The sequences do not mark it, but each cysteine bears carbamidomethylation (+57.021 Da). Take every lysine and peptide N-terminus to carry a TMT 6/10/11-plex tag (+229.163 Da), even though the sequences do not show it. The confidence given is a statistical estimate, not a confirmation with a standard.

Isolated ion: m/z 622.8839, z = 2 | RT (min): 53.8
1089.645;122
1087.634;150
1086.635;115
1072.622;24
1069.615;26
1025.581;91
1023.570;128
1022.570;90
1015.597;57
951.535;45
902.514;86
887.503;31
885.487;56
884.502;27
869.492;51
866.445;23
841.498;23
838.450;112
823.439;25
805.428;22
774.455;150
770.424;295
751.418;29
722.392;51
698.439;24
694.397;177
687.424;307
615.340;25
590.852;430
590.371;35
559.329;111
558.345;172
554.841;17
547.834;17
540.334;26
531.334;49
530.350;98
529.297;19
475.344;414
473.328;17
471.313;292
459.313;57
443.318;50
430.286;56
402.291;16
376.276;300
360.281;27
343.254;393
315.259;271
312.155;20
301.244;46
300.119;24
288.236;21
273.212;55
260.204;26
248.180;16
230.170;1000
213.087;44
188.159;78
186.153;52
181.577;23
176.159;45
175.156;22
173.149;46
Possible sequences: {"LQSPDVK": "99%"}
Modified residues: only the fixed ones
Intensity explained: 61%
Protein: Metabotropic glutamate receptor 5 (Grm5, Q3UVX5)
Precursor neutral mass: 1243.753 Da
Residues whose order the peaks leave open: none
Peak assignments: 376.276 (y1), 475.344 (y2), 590.371 (y3), 687.424 (y4), 774.455 (y5), 902.514 (y6), 343.254 (b1), 471.313 (b2), 558.345 (b3), 770.424 (b5), 869.492 (b6), 884.502 (y6-H2O), 885.487 (y6-NH3), 540.334 (b3-H2O), 315.259 (a1), 443.318 (a2), 530.350 (a3), 841.498 (a6), 213.087 (PD internal), 300.119 (SPD internal), 312.155 (PDV internal), 230.170 (tag ion)

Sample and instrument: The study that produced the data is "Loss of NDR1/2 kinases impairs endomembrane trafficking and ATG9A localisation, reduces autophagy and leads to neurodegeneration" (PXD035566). organism=Mus musculus. Sample conditions: strain: C57BL/6J background; material: hippocampus; time: postnatal day 20; extract: total proteome (phospho-enrichment flow-through), high-pH reversed-phase fraction; tmt mix: 5 control and 5 Ndr1/2 double knockout hippocampi; fraction: high-pH fraction 4. Enzyme: trypsin. Fragmentation was carried out by HCD, with Orbitrap Eclipse as the instrument.